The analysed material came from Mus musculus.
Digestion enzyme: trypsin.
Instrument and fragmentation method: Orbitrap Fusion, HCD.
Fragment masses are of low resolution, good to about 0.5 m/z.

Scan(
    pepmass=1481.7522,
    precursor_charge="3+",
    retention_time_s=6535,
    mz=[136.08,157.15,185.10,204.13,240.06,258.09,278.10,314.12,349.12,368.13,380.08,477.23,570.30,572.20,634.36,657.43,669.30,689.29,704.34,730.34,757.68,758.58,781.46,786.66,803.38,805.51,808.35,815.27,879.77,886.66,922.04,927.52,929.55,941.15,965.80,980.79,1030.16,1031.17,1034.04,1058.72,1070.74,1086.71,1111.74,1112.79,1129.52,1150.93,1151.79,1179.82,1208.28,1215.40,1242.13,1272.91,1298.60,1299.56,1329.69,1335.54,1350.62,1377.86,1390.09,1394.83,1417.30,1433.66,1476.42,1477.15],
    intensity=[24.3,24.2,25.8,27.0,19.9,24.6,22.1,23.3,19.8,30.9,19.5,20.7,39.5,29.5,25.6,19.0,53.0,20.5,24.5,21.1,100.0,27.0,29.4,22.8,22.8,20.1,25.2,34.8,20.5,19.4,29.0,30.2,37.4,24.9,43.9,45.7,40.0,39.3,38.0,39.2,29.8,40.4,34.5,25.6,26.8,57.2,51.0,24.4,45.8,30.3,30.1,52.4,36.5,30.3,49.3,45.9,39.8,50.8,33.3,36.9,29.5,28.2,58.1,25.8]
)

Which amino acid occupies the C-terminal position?
Lysine (K)

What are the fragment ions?
y2 (278.10); y3 (349.12); y4 (477.23); y6 (704.34); y7 (803.38); y13²⁺ (757.68); y15²⁺ (879.77); y17²⁺ (965.80); y20²⁺ (1150.93); y21²⁺ (1208.28); y22²⁺ (1272.91); y23²⁺ (1329.69); y23³⁺ (886.66); y24³⁺ (929.55); y29³⁺ (1129.52); b2 (185.10); b3 (314.12); b5 (570.30); b6 (669.30); b8 (927.52); b9 (1058.72); y5-H2O (572.20); b7-NH3 (781.46); a2 (157.15)

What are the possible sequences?
ALEQQVEEMKTQLEELEDELQATEDAKLRLEVNLQAMK (near certain, 99%)

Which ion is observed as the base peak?
The annotation at m/z 757.68 is y13²⁺, which stands for the last 13 residues (AKLRLEVNLQAMK), charge 2+.

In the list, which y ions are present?
y2, y3, y4, y6, y7, y13, y15, y17, y20, y21, y22, y23, y24 and y29.

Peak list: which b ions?
b2, b3, b5, b6, b8 and b9.

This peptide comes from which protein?
Myosin-9 (Myh9, Q8VDD5), residues 1529 to 1566.